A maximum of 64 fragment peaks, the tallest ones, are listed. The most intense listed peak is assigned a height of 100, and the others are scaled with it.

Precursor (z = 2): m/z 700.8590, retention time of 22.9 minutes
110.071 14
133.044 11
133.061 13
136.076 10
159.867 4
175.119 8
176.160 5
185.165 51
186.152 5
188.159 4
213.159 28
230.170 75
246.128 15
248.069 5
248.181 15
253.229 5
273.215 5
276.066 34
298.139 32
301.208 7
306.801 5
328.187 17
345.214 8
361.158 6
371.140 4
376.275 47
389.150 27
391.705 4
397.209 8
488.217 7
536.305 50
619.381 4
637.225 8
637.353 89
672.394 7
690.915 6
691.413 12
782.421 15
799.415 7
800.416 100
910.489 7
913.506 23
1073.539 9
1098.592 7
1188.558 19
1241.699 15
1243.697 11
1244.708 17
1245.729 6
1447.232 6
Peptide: VIDC(cam)LYTC(cam)K(tmt) [very strong]
Modified residues: carbamidomethylation on C4, carbamidomethylation on C8 and a TMT 6/10/11-plex tag on K9
Precursor error: -0.6 ppm
Protein: Calsyntenin-1 (CLSTN1, O94985)
Residues: 554-562
Order not fixed by the main ion series: V1-I2
What each peak is: 133.04 = C(cam) immonium; 136.08 = Y immonium; 185.17 = a2; 213.16 = b2; 230.17 = tag ion; 248.07 = DC(cam)-CO internal; 276.07 = DC(cam) internal; 328.19 = b3; 376.28 = y1; 389.15 = IDC(cam) internal; 391.71 = y4-H2O++; 488.22 = b4; 536.31 = y2; 637.35 = y3; 800.42 = y4; 913.51 = y5; 1073.54 = y6; 1188.56 = y7

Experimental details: The sample was obtained from Homo sapiens. Sample details: material: vitreous humor. The peptides result from digestion with trypsin. Mass spectrometer Orbitrap Exploris 480, fragmentation HCD.